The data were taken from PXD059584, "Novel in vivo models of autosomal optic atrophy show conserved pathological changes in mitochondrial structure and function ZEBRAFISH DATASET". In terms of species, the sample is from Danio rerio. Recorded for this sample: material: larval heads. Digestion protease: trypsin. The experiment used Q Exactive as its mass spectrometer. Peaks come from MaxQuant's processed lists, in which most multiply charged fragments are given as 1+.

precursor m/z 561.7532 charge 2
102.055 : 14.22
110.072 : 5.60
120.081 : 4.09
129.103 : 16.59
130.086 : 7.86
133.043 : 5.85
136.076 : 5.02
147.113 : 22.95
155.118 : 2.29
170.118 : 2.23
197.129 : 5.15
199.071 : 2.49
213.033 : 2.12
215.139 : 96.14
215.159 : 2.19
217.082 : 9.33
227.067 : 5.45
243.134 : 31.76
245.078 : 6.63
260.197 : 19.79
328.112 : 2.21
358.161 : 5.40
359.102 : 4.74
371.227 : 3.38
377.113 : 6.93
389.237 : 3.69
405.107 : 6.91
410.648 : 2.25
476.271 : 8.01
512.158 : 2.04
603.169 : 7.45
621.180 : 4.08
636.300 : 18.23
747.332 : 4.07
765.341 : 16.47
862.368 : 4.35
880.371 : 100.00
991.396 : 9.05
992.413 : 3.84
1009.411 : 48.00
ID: LEDEC(cam)SELK
Confidence: very high, 99%
Mods: carbamidomethylation on C5
Precursor mass error: +0.7 ppm
Intensity explained: 90%
Bond coverage: 8 of 8
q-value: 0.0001
Neutral mass: 1121.492 Da
Order taken from the database: none
Peak assignments: 102.06 imm(E), 129.10 y(1)-18, 130.09 y(1)-17, 133.04 imm(C(cam)), 147.11 y(1), 199.07 internal SE-18, 215.14 a(2), 217.08 internal SE, 227.07 internal ED-18, 243.13 b(2), 245.08 internal ED, 260.20 y(2), 358.16 b(3), 359.10 internal EC(cam)S-18, 371.23 y(3)-18, 377.11 internal EC(cam)S, 389.24 y(3), 405.11 internal DEC(cam), 476.27 y(4), 636.30 y(5), 747.33 y(6)-18, 765.34 y(6), 862.37 y(7)-18, 880.37 y(7), 991.40 y(8)-18, 1009.41 y(8)